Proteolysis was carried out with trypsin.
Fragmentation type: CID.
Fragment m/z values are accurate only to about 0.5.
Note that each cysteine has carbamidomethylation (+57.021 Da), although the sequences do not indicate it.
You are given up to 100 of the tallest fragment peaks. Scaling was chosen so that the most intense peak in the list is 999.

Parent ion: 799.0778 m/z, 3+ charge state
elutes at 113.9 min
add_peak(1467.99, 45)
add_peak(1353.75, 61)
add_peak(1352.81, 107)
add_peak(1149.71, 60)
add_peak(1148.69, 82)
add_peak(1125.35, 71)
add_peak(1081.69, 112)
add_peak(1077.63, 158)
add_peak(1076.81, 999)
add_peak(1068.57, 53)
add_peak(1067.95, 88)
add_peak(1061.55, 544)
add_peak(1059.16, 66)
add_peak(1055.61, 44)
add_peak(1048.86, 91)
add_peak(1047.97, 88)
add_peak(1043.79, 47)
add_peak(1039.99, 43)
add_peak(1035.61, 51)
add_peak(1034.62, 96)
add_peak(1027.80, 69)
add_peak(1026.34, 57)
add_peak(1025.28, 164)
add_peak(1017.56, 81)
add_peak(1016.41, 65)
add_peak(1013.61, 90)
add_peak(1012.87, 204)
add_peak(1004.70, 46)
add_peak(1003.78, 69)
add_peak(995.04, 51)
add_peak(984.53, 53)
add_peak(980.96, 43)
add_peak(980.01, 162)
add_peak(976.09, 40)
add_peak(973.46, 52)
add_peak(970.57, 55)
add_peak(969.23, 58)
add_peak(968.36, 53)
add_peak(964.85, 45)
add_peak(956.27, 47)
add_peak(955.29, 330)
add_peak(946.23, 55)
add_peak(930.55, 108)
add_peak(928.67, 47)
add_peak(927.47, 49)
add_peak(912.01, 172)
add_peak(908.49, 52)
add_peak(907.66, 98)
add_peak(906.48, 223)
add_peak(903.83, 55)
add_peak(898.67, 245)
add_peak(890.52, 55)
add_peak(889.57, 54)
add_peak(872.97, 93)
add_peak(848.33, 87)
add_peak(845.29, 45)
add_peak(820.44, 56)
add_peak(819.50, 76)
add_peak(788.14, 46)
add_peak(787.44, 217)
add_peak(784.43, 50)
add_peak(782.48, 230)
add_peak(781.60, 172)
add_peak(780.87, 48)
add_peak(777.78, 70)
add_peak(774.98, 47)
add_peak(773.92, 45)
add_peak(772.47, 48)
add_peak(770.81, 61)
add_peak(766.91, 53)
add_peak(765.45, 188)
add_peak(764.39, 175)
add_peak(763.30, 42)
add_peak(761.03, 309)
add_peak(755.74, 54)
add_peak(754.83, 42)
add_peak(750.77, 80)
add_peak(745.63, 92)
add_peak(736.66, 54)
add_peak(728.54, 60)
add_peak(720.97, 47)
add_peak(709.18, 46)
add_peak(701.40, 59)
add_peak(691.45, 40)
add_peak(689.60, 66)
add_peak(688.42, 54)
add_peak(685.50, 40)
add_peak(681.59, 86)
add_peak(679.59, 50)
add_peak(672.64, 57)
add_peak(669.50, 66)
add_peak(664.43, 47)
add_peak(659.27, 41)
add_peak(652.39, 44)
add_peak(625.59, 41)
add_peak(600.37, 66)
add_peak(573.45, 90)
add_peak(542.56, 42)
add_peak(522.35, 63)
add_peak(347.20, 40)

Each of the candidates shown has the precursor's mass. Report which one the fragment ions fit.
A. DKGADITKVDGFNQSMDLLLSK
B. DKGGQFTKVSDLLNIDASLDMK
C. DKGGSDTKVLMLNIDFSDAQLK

The answer is A, DKGADITKVDGFNQSMDLLLSK.

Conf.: 99%
Identified fragments: 347.20 y3, 573.45 y5, 688.42 y6, 819.50 y7, 906.48 y8, 1034.62 y9, 1148.69 y10, 1352.81 y12, 848.33 y15++, 898.67 y16++, 955.29 y17++, 1012.87 y18++, 1047.97 y19++, 1076.81 y20++, 761.03 y21+++, 600.37 b6, 701.40 b7, 681.59 b13++, 745.63 b14++, 912.01 b17++, 1025.28 b19++, 1081.69 b20++, 1017.56 y9-NH3, 907.66 y8 iso1, 1035.61 y9 iso1, 1149.71 y10 iso1, 1353.75 y12 iso1